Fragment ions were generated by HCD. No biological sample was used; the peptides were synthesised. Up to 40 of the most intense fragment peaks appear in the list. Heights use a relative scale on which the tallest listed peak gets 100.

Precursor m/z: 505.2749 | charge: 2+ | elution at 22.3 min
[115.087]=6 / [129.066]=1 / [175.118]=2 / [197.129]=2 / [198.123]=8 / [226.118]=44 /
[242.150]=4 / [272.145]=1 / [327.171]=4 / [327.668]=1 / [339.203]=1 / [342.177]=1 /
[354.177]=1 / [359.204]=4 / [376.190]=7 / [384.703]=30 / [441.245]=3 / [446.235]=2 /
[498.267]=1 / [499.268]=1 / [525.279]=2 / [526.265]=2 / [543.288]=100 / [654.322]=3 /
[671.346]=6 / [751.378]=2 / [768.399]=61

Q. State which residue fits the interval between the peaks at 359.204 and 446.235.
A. The two peaks differ by 87.031; this matches serine (S), residue mass 87.032.

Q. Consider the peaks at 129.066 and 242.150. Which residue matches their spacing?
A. Here the gap is 113.084, a match for leucine or isoleucine (L/I) with its residue mass of 113.084.

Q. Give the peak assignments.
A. y5 (543.288), y7 (768.399), PQ internal (226.118), y7++ (384.703), PQ-CO internal (198.123), y7-NH3++ (376.190), y6 (671.346), y6-H2O++ (327.171), b3 (242.150), y3 (359.204), y6-NH3 (654.322), y8++ (441.245), y5-NH3 (526.265), y4 (446.235), y5-H2O (525.279), y1 (175.118), y7-NH3 (751.378), b4 (339.203), y5++ (272.145), b2 (129.066), y3-NH3 (342.177)

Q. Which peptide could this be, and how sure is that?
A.
#1 GALPQPSPSR 99%

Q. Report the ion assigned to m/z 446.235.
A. The ion observed at m/z 446.235 is y4. It represents the last 4 residues (SPSR), charge 1+.

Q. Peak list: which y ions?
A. y1, y3, y4, y5, y6, y7 and y8.

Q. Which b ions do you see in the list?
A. b2, b3 and b4.

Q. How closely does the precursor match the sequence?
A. The calculated m/z comes out at 505.2749, for an error of 0.0 ppm.